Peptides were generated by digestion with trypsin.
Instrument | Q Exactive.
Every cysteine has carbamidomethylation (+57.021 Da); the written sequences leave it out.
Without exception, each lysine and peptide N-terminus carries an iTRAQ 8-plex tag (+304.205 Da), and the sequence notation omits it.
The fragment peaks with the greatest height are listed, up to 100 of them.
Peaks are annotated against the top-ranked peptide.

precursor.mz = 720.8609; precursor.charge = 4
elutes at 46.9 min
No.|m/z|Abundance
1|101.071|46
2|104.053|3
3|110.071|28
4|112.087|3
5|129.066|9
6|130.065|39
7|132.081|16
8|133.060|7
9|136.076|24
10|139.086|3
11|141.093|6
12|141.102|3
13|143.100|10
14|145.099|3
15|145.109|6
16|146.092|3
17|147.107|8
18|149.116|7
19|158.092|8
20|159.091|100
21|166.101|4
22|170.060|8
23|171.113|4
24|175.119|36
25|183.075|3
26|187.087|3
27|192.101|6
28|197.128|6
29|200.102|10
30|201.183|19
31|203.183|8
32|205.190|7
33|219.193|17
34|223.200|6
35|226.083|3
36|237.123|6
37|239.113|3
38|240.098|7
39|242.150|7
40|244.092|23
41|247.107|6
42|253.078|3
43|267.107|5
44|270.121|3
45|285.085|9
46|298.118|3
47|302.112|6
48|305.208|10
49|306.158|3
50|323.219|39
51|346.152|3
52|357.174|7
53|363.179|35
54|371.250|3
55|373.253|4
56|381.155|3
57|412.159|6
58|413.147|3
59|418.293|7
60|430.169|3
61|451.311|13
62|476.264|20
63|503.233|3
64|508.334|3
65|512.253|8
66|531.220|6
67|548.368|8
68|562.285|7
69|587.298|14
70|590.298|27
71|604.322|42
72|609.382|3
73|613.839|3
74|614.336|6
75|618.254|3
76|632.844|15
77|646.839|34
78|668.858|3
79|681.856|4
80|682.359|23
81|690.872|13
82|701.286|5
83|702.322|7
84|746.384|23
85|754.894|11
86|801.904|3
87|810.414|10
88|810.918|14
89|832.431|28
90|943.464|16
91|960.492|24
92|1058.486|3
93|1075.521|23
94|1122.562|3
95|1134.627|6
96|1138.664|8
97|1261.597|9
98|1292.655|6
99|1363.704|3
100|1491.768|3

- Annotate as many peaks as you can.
  175.119 is y1; 306.158 is y2; 363.179 is y3; 476.264 is y4; 604.322 is y5; 832.431 is y7; 960.492 is y8; 1075.521 is y9; 1261.597 is y10; 512.253 is b6(2+); 1122.562 is b7; 590.298 is b8(2+); 1292.655 is b9; 646.839 is b9(2+); 1363.704 is b10; 682.359 is b10(2+); 1491.768 is b11; 746.384 is b11(2+); 810.414 is b12(2+); 158.092 is y1-17; 346.152 is y3-17; 587.298 is y5-17; 702.322 is y6-17; 943.464 is y8-17; 1058.486 is y9-17; 801.904 is b12-17(2+); 171.113 is int(GL); 200.102 is int(AQ); 239.113 is int(EH-28); 242.150 is int(QL); 244.092 is int(DQ); 267.107 is int(EH); 302.112 is int(WD); 357.174 is int(DQL); 430.169 is int(QWD); 101.071 is imm Q; 104.053 is imm M; 110.071 is imm H; 112.087 is imm R-17; 136.076 is imm Y; 159.091 is imm W; 810.918 is b12(2+) iso1

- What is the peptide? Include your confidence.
  1) YTEHSTVGLAQQWDQLDQLGMR [99%]

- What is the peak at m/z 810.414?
  The signal at m/z 810.414 corresponds to b12(2+), namely the first 12 residues (YTEHSTVGLAQQ), charge 2+.

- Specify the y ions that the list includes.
  y1, y2, y3, y4, y5, y7, y8, y9 and y10.

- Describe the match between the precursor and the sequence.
  The m/z calculates to 720.8618, so the error is -1.2 ppm.